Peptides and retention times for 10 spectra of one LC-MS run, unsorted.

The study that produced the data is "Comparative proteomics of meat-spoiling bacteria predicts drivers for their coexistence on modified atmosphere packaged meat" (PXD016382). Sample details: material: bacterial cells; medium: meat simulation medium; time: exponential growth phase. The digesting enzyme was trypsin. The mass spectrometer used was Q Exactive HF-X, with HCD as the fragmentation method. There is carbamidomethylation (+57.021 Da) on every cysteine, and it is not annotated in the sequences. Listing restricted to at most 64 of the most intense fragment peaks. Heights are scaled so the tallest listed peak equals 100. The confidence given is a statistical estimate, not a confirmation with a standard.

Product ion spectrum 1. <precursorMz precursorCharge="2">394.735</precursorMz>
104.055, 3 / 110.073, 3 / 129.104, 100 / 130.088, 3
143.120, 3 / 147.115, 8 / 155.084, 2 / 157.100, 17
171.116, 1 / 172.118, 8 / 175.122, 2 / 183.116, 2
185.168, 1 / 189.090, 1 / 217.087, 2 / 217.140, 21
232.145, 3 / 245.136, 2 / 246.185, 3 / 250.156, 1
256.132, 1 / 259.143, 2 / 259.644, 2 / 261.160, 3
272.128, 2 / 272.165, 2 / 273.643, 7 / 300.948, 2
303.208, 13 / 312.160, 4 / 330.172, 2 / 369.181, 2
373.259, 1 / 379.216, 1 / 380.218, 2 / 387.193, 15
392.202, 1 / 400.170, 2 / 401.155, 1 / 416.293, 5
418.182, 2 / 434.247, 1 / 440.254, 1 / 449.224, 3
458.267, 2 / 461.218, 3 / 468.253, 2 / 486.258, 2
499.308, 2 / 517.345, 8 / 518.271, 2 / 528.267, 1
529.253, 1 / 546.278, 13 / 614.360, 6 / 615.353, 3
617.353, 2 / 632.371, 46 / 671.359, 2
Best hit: GVDTLGVK, 99%
What each peak is: y1 147.115 | y2 246.185 | y3 303.208 | y4 416.293 | y5 517.345 | y6 632.371 | b2 157.100 | b3 272.128 | b5 486.258 | y1-NH3 130.088 | y6-H2O 614.360 | b5-H2O 468.253 | a2 129.104 | a5 458.267 | int LG-CO 143.120 | int LG 171.116 | int DT-CO 189.090 | int DT 217.087 | int TLG 272.165 | int DTL-H2O 312.160 | int DTL 330.172 | int DTLG 387.193
RT: 33.4 min

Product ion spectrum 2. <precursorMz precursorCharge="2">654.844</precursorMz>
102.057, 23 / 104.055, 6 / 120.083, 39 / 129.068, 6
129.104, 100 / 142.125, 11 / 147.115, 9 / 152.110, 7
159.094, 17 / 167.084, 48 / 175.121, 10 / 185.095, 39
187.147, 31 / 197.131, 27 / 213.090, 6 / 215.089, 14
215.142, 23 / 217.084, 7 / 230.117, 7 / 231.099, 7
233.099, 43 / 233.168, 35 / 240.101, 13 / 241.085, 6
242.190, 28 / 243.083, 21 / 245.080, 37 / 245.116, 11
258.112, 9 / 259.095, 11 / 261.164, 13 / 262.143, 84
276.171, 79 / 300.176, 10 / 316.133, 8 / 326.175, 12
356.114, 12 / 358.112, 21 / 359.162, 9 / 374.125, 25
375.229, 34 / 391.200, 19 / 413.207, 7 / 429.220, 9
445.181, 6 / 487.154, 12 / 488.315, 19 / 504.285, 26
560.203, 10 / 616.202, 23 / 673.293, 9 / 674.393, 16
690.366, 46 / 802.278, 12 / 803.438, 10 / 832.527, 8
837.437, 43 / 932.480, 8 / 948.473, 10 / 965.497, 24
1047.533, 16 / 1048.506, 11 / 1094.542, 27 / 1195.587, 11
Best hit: LTEQFWLDTR, 99%
What each peak is: y1 175.121 | y2 276.171 | y3 391.200 | y4 504.285 | y5 690.366 | y6 837.437 | y7 965.497 | y8 1094.542 | y9 1195.587 | b2 215.142 | y7-NH3 948.473 | b2-H2O 197.131 | b3-H2O 326.175 | a2 187.147 | int TEQ 359.162 | Imm-E 102.057 | Imm-F 120.083 | Imm-W 159.094
RT: 52.2 min

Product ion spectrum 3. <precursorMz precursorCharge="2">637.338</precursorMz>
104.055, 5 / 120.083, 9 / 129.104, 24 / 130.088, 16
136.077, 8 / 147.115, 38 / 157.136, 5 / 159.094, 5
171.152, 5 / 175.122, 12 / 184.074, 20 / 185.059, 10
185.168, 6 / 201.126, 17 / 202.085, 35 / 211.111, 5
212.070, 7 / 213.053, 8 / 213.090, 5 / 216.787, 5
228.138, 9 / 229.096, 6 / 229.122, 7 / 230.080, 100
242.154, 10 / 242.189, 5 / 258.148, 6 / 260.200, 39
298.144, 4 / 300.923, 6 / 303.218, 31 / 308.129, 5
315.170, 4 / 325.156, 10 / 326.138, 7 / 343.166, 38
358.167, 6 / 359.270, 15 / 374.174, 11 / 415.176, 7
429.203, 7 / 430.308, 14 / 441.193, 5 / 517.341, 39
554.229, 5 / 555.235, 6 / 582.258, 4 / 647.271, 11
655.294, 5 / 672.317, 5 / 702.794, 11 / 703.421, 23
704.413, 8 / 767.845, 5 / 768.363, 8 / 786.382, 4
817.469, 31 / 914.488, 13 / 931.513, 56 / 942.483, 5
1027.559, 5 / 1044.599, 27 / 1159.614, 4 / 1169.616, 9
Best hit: NDLNNWSAVLK, 99%
What each peak is: y1 147.115 | y2 260.200 | y3 359.270 | y4 430.308 | y5 517.341 | y6 703.421 | y7 817.469 | y8 931.513 | y9 1044.599 | b2 230.080 | b3 343.166 | y1-H2O 129.104 | y1-NH3 130.088 | y2-H2O 242.189 | y8-NH3 914.488 | b2-H2O 212.070 | b2-NH3 213.053 | b3-H2O 325.156 | b3-NH3 326.138 | b5-NH3 554.229 | a2 202.085 | a3 315.170 | int DL-CO 201.126 | int LN 228.138 | int NN 229.096 | int DL 229.122 | int SAV 258.148 | int NNW 415.176 | Imm-W 159.094
RT: 52.0 min

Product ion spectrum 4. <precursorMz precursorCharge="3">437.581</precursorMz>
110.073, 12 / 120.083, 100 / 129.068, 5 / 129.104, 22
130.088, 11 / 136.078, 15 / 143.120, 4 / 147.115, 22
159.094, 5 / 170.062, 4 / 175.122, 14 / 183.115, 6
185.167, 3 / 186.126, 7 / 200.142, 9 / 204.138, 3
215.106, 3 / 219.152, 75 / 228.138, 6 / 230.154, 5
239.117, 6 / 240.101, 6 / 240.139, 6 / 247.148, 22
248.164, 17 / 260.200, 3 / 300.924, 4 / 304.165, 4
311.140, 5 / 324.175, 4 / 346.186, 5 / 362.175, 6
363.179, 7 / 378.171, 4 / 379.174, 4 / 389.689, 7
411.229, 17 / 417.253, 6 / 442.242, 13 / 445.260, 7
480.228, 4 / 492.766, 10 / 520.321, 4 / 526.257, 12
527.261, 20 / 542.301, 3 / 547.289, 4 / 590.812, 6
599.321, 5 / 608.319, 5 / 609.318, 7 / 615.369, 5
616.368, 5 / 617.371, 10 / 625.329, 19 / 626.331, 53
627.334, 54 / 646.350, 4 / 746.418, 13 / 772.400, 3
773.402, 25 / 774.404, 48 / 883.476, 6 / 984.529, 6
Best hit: LNVTHESIIER, 99%
What each peak is: y1 175.122 | y2 304.165 | y3 417.253 | y5 617.371 | y6 746.418 | y7 883.476 | y7++ 442.242 | y8 984.529 | y8++ 492.766 | y9++ 542.301 | y10++ 599.321 | b2 228.138 | y10-NH3++ 590.812 | b4-NH3 411.229 | a2 200.142 | Imm-H 110.073
RT: 36.4 min

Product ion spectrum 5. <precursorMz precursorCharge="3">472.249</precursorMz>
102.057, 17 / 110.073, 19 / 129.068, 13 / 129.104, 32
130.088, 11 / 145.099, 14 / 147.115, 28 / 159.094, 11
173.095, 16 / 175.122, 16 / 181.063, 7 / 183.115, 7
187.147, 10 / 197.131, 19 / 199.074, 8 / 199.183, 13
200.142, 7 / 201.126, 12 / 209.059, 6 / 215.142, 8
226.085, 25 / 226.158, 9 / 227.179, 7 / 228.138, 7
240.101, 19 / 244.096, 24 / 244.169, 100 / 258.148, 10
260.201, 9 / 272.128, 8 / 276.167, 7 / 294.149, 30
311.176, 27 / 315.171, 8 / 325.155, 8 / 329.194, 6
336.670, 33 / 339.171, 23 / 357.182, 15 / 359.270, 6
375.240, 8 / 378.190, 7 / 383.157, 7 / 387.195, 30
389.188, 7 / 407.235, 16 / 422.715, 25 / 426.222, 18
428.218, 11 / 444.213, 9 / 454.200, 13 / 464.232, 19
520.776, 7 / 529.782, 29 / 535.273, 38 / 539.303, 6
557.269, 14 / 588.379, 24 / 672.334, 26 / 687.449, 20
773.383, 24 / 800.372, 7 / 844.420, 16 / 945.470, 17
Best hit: ENIITATHCVTR, 99%
What each peak is: y1 175.122 | y2 276.167 | y3 375.240 | y4 535.273 | y5 672.334 | y5++ 336.670 | y6 773.383 | y6++ 387.195 | y7 844.420 | y7++ 422.715 | y8 945.470 | y9++ 529.782 | b2 244.096 | b3 357.182 | y6-H2O++ 378.190 | y8-H2O++ 464.232 | y9-H2O++ 520.776 | b2-H2O 226.085 | b3-H2O 339.171 | a1 102.057 | int TA-CO 145.099 | int TA 173.095 | int VT-H2O 183.115 | int IT-CO 187.147 | int IT-H2O 197.131 | int II-CO 199.183 | int NI-CO 200.142 | int VT 201.126 | int IT 215.142 | int II 227.179 | int NI 228.138 | Imm-H 110.073
RT: 35.3 min

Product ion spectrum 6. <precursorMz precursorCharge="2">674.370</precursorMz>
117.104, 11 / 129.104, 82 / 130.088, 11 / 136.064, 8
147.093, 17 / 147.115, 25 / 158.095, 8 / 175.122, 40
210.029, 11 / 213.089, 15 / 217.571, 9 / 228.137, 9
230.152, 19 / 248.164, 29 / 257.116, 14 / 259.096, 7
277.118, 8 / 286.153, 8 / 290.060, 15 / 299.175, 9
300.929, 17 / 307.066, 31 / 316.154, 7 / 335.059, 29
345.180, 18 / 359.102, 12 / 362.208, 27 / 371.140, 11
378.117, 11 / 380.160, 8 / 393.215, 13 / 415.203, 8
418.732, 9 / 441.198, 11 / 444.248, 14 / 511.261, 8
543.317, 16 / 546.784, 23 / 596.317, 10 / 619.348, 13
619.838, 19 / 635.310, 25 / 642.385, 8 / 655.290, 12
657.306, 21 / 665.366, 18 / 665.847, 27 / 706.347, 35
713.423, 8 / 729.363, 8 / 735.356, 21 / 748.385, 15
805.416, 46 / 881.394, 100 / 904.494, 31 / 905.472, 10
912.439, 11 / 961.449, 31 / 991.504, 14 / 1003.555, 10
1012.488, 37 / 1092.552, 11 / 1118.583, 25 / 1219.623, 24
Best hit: KTDVVVAGTDAGSK, 99%
What each peak is: y1 147.115 | y4 362.208 | y7 635.310 | y8 706.347 | y9 805.416 | y10 904.494 | y11 1003.555 | y12 1118.583 | y13 1219.623 | b2 230.152 | b3 345.180 | b4 444.248 | b5 543.317 | b6 642.385 | b7 713.423 | y1-H2O 129.104 | y1-NH3 130.088 | precursor-H2O++ 665.366 | precursor-NH3++ 665.847 | int VAG 228.137 | int TDV 316.154
RT: 27.2 min

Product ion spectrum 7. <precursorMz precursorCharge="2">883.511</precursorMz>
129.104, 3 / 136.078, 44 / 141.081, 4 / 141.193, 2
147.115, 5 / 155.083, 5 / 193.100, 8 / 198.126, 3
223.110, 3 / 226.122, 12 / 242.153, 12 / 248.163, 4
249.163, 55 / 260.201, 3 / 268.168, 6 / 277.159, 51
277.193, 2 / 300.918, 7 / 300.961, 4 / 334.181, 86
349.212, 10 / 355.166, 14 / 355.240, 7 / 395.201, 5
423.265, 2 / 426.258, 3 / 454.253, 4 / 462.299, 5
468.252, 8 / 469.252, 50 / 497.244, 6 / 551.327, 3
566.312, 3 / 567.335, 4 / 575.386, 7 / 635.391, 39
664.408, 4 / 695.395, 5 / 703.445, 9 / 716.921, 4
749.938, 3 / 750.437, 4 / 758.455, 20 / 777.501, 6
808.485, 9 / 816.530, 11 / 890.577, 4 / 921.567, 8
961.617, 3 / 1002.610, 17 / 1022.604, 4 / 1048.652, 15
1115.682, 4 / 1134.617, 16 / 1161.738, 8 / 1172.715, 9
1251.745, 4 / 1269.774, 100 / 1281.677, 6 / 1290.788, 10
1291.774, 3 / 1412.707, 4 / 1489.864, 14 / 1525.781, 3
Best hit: YLGYPGLWLQLLTTK, 99%
What each peak is: y1 147.115 | y2 248.163 | y3 349.212 | y4 462.299 | y5 575.386 | y6 703.445 | y7 816.530 | y8 1002.610 | y10 1172.715 | y11 1269.774 | y11++ 635.391 | y12++ 716.921 | y13 1489.864 | b2 277.159 | b3 334.181 | b4 497.244 | y1-H2O 129.104 | a2 249.163 | a4 469.252 | int PG 155.083 | int LQ 242.153 | int PGL 268.168 | int LQL 355.240 | int PGLW 454.253 | int PGLWL 567.335 | int PGLWLQ 695.395 | Imm-Y 136.078
RT: 69.3 min

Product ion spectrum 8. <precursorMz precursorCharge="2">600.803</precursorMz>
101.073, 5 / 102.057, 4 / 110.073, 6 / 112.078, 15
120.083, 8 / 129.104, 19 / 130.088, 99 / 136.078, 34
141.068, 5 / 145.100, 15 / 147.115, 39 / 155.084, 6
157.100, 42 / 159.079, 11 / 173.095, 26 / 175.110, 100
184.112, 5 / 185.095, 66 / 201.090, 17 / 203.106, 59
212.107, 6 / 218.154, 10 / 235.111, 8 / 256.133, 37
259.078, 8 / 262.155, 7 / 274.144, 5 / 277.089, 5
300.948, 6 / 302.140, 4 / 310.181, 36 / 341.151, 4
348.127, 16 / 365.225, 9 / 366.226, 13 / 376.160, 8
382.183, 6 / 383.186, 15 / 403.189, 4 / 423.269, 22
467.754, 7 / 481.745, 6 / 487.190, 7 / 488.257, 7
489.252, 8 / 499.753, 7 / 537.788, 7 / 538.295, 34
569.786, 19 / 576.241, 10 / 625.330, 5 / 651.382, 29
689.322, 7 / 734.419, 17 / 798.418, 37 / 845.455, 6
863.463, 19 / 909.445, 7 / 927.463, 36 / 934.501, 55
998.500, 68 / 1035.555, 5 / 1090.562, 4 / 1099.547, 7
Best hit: TTAEM[+15.9949]IDLYK, 99%
What each peak is: y1 147.115 | y2 310.181 | y3 423.269 | y4 538.295 | y5 651.382 | y6 798.418 | y7 927.463 | y8 998.500 | y8++ 499.753 | y9 1099.547 | b2 203.106 | b3 274.144 | b4 403.189 | y1-H2O 129.104 | y1-NH3 130.088 | y6-CH4SO 734.419 | y7-CH4SO 863.463 | y7-H2O 909.445 | y8-CH4SO 934.501 | y8-CH4SO++ 467.754 | y9-CH4SO 1035.555 | b2-H2O 185.095 | b3-H2O 256.133 | a2 175.110 | int TA-CO 145.100 | int TA-H2O 155.084 | int TA 173.095 | int AE 201.090 | int EM[+15.9949]-H2O 259.078 | int EM[+15.9949] 277.089 | int TAE 302.140 | int AEM[+15.9949] 348.127 | int M[+15.9949]ID 376.160 | Imm-E 102.057 | Imm-Y 136.078
RT: 40.4 min

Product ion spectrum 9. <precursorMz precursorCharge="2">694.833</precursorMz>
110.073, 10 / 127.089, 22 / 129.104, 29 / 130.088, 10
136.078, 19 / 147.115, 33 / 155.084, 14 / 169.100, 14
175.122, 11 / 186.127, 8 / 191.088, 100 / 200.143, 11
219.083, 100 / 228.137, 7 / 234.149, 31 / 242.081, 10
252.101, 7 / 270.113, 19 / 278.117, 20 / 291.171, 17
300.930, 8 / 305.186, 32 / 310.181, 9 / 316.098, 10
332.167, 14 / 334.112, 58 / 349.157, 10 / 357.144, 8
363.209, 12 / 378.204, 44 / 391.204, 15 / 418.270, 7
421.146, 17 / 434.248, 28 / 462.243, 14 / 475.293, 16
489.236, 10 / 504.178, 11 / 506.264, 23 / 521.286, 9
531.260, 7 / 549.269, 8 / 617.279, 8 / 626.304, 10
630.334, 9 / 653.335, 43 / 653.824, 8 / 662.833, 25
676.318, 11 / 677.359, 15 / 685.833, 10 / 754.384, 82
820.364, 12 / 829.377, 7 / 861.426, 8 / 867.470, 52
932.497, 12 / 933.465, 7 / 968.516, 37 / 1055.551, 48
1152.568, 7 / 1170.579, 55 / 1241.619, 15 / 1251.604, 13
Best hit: M[+15.9949]ADSTLTFQSGSK, 99%
What each peak is: y1 147.115 | y2 234.149 | y3 291.171 | y4 378.204 | y5 506.264 | y6 653.335 | y7 754.384 | y8 867.470 | y9 968.516 | y10 1055.551 | y11 1170.579 | y12 1241.619 | b2 219.083 | b3 334.112 | b4 421.146 | y1-H2O 129.104 | y1-NH3 130.088 | y5-NH3 489.236 | y11-H2O 1152.568 | b2-CH4SO 155.084 | b3-CH4SO 270.113 | b3-H2O 316.098 | b4-CH4SO 357.144 | b5-H2O 504.178 | a2 191.088 | precursor-CH4SO++ 662.833 | precursor-H2O++ 685.833
RT: 35.3 min

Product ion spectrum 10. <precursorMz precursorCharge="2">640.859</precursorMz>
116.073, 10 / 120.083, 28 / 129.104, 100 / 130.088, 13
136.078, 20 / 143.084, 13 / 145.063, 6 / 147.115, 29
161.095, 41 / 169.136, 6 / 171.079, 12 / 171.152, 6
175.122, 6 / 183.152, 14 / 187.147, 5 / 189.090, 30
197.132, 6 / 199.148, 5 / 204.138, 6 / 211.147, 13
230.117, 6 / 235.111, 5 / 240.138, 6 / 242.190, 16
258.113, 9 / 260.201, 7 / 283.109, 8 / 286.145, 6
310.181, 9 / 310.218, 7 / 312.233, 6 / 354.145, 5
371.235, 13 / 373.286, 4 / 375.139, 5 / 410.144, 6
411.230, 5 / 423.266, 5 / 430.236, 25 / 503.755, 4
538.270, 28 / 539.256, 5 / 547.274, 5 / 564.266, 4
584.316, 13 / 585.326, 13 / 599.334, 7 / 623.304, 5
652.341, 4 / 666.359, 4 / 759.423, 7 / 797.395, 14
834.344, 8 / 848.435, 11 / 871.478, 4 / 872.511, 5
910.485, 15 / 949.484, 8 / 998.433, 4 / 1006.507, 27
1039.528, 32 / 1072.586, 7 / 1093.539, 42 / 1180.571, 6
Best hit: LKEIMQDIYK, 99%
What each peak is: y1 147.115 | y2 310.181 | y3 423.266 | y5 666.359 | y6 797.395 | y7 910.485 | y8 1039.528 | y9++ 584.316 | b2 242.190 | b3 371.235 | y1-H2O 129.104 | y1-NH3 130.088 | int MQD 375.139 | Imm-Y 136.078
RT: 41.6 min